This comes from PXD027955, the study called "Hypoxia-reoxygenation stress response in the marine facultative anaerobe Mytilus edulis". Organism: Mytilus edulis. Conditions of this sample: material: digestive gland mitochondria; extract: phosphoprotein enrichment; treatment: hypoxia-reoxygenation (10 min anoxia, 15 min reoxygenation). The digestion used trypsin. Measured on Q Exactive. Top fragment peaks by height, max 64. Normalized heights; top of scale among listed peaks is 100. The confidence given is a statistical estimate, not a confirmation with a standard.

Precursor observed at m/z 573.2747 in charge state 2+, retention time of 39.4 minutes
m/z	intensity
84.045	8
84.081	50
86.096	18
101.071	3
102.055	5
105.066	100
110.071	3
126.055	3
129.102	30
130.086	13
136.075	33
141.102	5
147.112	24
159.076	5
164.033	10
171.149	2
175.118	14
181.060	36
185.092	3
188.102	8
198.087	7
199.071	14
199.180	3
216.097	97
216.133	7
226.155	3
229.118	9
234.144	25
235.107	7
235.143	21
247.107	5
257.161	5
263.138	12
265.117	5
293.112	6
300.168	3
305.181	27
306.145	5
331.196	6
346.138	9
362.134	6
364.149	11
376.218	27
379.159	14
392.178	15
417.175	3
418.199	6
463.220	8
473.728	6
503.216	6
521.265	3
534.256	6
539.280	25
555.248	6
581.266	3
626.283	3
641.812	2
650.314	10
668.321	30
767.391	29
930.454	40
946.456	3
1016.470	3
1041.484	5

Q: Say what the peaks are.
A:
147.112  y1+ +K
234.144  y2+ +S
305.181  y3+ +A
376.218  y4+ +A
539.280  y5+ +Y
668.321  y6+ +E
767.391  y7+ +V
930.454  y8+ +Y
216.097  b2+ +SQ
379.159  b3+ +Y
129.102  y1-H2O+
130.086  y1-NH3+
216.133  y2-H2O+
521.265  y5-H2O+
650.314  y6-H2O+
1041.484  y9-NH3+
198.087  b2-H2O+
199.071  b2-NH3+
362.134  b3-NH3+
188.102  a2+
159.076  int. AS
229.118  int. VE
235.107  int. YA
235.143  int. YV-CO
263.138  int. YV
265.117  int. EY-CO
293.112  int. EY
306.145  int. YAA
346.138  int. EYA-H2O
364.149  int. EYA
392.178  int. YVE
463.220  int. VEYA
84.045  E-H2O immonium
84.081  K-NH3 immonium
101.071  Q immonium
102.055  E immonium
136.075  Y immonium

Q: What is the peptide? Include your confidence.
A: SQYVEYAASK (confidence 0.99)